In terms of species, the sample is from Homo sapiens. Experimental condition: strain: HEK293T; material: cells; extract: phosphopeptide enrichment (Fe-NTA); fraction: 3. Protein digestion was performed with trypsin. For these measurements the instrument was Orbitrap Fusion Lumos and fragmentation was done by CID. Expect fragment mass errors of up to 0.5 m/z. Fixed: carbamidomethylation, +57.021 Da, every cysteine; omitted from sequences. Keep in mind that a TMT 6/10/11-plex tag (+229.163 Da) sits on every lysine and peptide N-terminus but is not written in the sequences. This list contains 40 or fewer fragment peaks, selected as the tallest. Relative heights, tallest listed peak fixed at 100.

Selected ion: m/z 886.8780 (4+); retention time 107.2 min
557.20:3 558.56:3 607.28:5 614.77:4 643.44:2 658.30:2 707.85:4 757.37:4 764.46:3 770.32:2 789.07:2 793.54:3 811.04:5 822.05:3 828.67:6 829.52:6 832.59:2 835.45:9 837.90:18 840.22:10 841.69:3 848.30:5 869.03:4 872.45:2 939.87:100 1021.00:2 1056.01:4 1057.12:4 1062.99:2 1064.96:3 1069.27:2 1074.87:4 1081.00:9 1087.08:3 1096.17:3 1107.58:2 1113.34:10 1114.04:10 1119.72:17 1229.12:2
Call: TIITVDQDLGELELNDESS[Phospho]DS[Phospho]DEEM[Oxidation]TAVA
Probability correct: 0.15
Other candidates: TIITVDQDLGELELNDES[Phospho]SDS[Phospho]DEEM[Oxidation]TAVA, probability 0.10; TIITVDQDLGELELNDES[Phospho]S[Phospho]DSDEEM[Oxidation]TAVA, probability 0.10; TIITVDQDLGELELNDESS[Phospho]DSDEEM[Oxidation]T[Phospho]AVA, probability 0.05
Positional isomers that this scan does not fully resolve.
Observed mass: 3543.483 Da
Annotated peaks (first sequence):
658.30	b4
757.37	b5
872.45	b6